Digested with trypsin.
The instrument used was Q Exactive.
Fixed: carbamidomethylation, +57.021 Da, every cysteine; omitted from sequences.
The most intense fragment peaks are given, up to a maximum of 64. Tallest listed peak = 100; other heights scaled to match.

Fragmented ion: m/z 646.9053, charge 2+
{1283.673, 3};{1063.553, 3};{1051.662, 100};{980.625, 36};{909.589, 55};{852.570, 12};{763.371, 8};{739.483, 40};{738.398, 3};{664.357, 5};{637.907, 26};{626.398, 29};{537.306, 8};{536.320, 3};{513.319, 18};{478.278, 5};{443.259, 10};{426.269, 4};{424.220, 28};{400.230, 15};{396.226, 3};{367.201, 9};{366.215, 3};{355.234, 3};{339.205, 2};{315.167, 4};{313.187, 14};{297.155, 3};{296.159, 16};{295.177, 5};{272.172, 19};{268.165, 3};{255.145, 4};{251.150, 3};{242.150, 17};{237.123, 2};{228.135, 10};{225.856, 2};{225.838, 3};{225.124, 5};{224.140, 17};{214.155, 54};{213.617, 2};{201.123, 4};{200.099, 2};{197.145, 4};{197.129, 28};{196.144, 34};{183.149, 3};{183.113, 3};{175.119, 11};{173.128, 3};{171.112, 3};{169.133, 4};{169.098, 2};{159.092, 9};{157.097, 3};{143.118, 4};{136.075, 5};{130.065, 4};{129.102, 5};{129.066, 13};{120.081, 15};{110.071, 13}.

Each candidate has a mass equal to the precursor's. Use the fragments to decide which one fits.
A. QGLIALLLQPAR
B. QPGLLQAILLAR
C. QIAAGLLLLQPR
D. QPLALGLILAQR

C
b and y ions matched in the spectrum: 1 for A, 2 for B, 12 for C and 2 for D.

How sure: very high
Peak identities:
129.066,AG internal
143.118,GL-CO internal
171.112,GL internal
175.119,y1
214.155,a2
224.140,b2-H2O
225.124,b2-NH3
242.150,b2
255.145,y2-NH3
272.172,y2
295.177,b3-H2O
296.159,b3-NH3
313.187,b3
339.205,LQP internal
355.234,LLQ internal
366.215,b4-H2O
367.201,b4-NH3
400.230,y3
424.220,b5-NH3
513.319,y4
536.320,b6-H2O
537.306,b6-NH3
626.398,y5
637.907,p-H2O²⁺
739.483,y6
852.570,y7
909.589,y8
980.625,y9
1051.662,y10